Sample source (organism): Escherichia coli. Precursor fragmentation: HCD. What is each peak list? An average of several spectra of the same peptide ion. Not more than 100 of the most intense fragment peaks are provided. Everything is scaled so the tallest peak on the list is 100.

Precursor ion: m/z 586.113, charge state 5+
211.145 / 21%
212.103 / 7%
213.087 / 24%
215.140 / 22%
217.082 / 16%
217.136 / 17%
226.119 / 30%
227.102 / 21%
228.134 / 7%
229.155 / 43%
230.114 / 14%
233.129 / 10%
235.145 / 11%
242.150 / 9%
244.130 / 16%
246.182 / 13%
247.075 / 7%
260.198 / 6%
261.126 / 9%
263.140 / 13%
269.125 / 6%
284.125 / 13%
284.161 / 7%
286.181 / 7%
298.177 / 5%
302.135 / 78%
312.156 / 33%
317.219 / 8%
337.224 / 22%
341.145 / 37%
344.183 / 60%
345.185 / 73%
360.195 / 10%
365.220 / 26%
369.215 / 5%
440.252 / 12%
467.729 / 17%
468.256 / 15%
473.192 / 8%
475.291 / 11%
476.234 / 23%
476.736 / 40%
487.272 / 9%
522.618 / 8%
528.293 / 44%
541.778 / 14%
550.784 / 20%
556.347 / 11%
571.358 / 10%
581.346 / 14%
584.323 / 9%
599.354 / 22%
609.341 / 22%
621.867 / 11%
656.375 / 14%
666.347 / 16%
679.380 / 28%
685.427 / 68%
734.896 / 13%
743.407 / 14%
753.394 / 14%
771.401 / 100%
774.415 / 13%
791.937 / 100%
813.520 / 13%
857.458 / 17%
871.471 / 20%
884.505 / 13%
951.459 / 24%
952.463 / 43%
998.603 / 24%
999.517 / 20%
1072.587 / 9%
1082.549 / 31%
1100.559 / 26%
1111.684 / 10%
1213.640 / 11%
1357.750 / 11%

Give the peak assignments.
y2 +VK 246.182; y3 +A 317.219; y5 +SA 475.291; y7 +PI 685.427; y8 +K 813.520; y10 +NA 998.603; y11 +I 1111.684; y11^2 556.347; y12^2 +M 621.867; y13 +D 1357.750; y13^2 679.380; y14^2 +Q 743.407; y15^2 +P 791.937; y15^3 528.293; y16^2 +M 857.458; b5 599.354; b6 +G 656.375; b7 +D 771.401; b9 +LD 999.517; b10 +T 1100.559; b10^2 550.784; b11 +L 1213.640; y2-NH3 229.155; y14-NH3^2 734.896; b2-NH3 269.125; b4-H2O 468.256; b5-H2O 581.346; b7-H2O 753.394; b10-H2O 1082.549; b10-H2O^2 541.778; a5 571.358; int. PI 211.145; int. SAA-H2O 212.103; int. TL 215.140; int. DT 217.082; int. PQ 226.119; int. IN 228.134; int. SAA 230.114; int. AAV 242.150; int. DM 247.075; int. PIS 298.177; int. PQD 341.145; int. PISA 369.215; int. PISAA 440.252

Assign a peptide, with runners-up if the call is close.
ERLSLGDLDTLMPQDMINAKPISAAVK
ID confidence: 0.99
Competing matches: nothing close